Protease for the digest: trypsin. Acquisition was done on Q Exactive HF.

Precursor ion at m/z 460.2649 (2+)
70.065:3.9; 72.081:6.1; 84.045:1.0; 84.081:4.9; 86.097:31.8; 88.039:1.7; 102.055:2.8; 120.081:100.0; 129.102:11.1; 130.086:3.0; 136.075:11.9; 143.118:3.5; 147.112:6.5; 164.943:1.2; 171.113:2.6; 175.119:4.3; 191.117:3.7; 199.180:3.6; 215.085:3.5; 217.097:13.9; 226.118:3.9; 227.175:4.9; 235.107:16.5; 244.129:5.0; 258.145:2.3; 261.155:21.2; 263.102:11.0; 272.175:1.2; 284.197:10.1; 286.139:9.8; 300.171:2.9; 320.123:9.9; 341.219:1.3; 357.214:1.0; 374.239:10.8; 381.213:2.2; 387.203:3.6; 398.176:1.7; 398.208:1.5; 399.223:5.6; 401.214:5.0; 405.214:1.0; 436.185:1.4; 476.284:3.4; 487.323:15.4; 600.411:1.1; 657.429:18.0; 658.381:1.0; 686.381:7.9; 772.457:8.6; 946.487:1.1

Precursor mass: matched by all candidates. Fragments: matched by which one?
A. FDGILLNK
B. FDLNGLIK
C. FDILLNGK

A fits best. Match counts for b and y ions: 9 for A, 4 for B and 4 for C.

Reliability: near certain
Annotated peaks:
  147.112 y1
  261.155 y2
  374.239 y3
  487.323 y4
  600.411 y5
  657.429 y6
  772.457 y7
  263.102 b2
  320.123 b3
  129.102 y1-H2O
  130.086 y1-NH3
  244.129 y2-NH3
  357.214 y3-NH3
  235.107 a2
  143.118 internal GI-CO
  171.113 internal GI
  199.180 internal IL-CO
  227.175 internal IL
  284.197 internal GIL
  286.139 internal DGI
  341.219 internal LLN
  399.223 internal DGIL
  84.081 imm. K-NH3
  86.097 imm. L/I
  88.039 imm. D
  120.081 imm. F